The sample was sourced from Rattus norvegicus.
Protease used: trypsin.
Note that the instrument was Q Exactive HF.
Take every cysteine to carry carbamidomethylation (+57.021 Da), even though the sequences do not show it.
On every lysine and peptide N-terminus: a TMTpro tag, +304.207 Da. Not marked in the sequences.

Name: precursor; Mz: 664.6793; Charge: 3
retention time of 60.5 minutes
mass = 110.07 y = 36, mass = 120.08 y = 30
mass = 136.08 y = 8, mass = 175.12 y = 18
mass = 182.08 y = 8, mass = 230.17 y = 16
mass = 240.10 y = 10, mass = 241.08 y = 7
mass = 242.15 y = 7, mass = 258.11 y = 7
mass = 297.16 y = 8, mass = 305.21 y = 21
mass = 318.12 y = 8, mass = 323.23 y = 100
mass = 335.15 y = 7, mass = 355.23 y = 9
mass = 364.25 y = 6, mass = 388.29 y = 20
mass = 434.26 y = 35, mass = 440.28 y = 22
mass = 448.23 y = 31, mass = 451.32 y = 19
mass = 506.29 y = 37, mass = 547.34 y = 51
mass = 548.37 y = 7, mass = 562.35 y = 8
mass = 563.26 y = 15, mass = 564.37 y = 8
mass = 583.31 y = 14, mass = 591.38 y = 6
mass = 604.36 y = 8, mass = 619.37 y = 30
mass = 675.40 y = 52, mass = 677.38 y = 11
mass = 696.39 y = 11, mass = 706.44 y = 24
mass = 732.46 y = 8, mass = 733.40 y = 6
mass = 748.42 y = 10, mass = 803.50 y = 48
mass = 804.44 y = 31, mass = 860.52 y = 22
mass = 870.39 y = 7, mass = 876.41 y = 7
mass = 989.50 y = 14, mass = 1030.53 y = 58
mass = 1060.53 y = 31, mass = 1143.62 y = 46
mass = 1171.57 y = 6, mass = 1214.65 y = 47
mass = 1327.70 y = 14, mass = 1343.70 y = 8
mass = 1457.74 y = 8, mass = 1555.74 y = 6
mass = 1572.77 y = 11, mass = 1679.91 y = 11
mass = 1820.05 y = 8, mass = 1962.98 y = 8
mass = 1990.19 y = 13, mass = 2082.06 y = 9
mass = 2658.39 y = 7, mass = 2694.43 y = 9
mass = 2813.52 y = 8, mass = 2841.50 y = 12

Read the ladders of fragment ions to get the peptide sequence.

The precursor m/z of 664.6793 at charge 3+ translates to a neutral mass of 1991.016 Da.

We read the y series from the C-terminus, starting from water plus a proton (19.018):
y1 182.08: +163.06 = Y
y? 989.50: +807.42 = an unassigned stretch
y? 1060.53: +71.03 = A
Step from the last y ion to MH+: 931.49 = an unassigned stretch

b ladder, read from the N-terminal end, beginning with a proton (1.007):
b1 434.26: +433.25 = E with the terminal +304.21
b2 547.34: +113.08 = L/I
b3 675.40: +128.06 = Q
b4 804.44: +129.04 = E
b? 1679.91: +875.47 = an unassigned stretch
Step from the final b ion to the whole peptide (MH+ - H2O): 294.10 = a gap that could be F + M(+15.99), or M + Y

Between the cleavages of b 804.44 and y 1060.53, by the precursor mass: 128.06 = Q
Between the cleavages of b 1679.91 and y 989.50, by the precursor mass: 676.38 = an unassigned stretch
Between the cleavages of b 1679.91 and y 182.08, by the precursor mass: 131.04 = M

So far the sequence reads ELQEQA(676.38 Da)MY, with masses in place of the unread parts. Mass does not tell L from I, so L stands for either.

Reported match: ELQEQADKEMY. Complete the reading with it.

676.38 = DK[TMTpro]E (calculated 676.372)
Calculated mass 1991.017 Da; observed 1991.016 Da.

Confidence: 99%
Fragment annotation:
- 182.08: y1
- 989.50: y5
- 1060.53: y6
- 434.26: b1
- 547.34: b2
- 675.40: b3
- 804.44: b4
- 1679.91: b9
- 1171.57: y7-NH3
- 619.37: int(ADK)
- 677.38: int(DKE)
- 748.42: int(ADKE)
- 136.08: imm Y
- 305.21: tag ion